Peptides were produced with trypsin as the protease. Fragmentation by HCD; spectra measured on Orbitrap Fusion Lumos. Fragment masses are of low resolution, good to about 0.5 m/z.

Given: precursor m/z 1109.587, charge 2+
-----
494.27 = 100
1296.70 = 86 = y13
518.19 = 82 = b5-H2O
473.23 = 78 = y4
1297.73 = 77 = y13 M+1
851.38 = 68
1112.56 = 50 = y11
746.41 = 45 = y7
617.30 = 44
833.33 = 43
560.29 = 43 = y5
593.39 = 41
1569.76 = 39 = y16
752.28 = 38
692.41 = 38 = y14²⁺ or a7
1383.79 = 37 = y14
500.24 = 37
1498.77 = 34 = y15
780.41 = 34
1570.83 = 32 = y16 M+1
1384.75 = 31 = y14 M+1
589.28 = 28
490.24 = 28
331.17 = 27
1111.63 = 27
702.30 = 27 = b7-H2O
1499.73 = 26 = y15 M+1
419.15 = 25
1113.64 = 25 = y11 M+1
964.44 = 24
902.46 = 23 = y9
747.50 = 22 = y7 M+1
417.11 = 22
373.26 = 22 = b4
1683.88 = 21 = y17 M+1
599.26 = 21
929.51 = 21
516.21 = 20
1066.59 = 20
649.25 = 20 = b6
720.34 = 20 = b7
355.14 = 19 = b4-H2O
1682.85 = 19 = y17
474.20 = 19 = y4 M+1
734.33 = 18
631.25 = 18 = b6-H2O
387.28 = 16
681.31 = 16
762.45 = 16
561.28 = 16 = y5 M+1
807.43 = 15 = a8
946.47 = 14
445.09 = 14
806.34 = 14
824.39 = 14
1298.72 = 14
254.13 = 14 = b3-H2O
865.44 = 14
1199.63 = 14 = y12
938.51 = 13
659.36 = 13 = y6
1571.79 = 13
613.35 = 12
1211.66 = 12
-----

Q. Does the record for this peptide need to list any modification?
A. No modification to report.

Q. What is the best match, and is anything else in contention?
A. GTLTYLADSPSPLGVSVSPQTK
Reliability: 0.99

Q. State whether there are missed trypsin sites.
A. Missed sites: 0.

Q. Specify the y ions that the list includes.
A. y4, y5, y6, y7, y9, y11, y12, y13, y14, y15, y16 and y17.